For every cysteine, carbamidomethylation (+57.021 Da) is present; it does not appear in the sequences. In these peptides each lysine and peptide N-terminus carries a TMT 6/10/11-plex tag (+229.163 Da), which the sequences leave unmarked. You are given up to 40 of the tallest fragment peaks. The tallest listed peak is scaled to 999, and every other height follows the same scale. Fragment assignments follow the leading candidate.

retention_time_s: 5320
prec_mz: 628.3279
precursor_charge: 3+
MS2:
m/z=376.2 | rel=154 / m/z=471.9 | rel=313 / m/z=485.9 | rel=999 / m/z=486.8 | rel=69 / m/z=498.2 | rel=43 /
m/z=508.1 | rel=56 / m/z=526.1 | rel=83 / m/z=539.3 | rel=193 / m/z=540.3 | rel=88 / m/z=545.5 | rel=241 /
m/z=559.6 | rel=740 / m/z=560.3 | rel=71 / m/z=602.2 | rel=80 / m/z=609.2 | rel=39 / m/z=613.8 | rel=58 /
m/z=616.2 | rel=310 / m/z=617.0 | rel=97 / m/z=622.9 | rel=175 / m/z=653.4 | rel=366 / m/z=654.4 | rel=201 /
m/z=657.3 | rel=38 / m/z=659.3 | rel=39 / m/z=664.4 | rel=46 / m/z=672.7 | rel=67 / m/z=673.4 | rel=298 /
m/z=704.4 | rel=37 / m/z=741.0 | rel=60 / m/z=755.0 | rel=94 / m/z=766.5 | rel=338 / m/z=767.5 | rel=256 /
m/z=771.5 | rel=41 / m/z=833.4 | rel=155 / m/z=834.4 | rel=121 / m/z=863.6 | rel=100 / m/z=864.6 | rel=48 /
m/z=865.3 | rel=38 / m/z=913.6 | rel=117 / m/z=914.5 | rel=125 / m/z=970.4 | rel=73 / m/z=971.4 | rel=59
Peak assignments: 376.2 = y1 | 539.3 = y2 | 653.4 = y3 | 766.5 = y4 | 913.6 = y5 | 526.1 = y6(2+) | 704.4 = b3 | 833.4 = b4 | 970.4 = b5 | 485.9 = b5(2+) | 559.6 = b6(2+) | 616.2 = b7(2+) | 672.7 = b8(2+) | 540.3 = y2 isotope
Interpretation: WCQEHFLNYK [0.99]
PTMs: only the fixed ones
Elemental formula: C82[13C]8H129N19[15N]2O21S
Error: +0.9 ppm
Explained intensity: 57%
Cleavages seen: 7 of 9
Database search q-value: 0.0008
Source protein: Probable ATP-dependent RNA helicase DHX35 (DHX35, Q9H5Z1)
Location: 564-573
Neutral mass: 1881.962 Da

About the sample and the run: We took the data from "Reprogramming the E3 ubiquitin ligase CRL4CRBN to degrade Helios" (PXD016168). The sample was taken from Homo sapiens. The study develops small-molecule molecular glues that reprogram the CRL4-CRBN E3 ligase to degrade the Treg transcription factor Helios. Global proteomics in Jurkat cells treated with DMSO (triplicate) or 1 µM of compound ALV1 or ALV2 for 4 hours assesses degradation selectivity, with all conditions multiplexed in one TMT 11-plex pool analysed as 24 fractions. Sample details: run type: fraction series; strain: Jurkat; material: cells; health: T-cell acute lymphoblastic leukemia cell line; time: 4 hours; tmt channels: vehicle (DMSO) x3, ALV1 1 µM, ALV2 1 µM; fraction: 6. Digestion of the proteins employed trypsin. The fragmentation method was CID, and the measurements were made on Orbitrap Fusion Lumos. Expect fragment mass errors of up to 0.5 m/z.